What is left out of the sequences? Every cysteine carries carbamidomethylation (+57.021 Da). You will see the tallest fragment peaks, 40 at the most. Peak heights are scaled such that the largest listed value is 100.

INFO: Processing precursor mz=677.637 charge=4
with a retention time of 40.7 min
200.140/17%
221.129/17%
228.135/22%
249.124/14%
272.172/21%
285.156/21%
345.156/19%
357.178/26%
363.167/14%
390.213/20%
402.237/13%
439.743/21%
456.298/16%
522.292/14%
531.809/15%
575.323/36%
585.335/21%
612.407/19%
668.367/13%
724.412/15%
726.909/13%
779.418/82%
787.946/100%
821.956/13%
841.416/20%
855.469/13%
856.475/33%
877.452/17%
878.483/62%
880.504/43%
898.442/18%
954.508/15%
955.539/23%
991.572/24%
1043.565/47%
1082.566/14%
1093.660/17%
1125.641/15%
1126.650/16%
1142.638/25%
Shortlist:
1. KVIISAPGGKDVDATIVYGVNHNVLK | low, 60%
Measured neutral mass: 2706.519 Da
Fragment matches:
y6	724.412
y8	880.504
y9	1043.565
y9++	522.292
y10	1142.638
b6	612.407
b15++	726.909

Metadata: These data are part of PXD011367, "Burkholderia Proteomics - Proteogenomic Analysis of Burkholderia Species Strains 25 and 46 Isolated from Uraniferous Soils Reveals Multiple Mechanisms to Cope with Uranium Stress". The sample comes from Burkholderia sp. H5.7(2011). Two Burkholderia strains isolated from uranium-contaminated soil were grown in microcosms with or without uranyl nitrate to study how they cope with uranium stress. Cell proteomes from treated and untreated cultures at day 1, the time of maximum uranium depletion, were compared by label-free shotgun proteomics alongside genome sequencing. Proteolysis: trypsin. The instrument used was Q Exactive.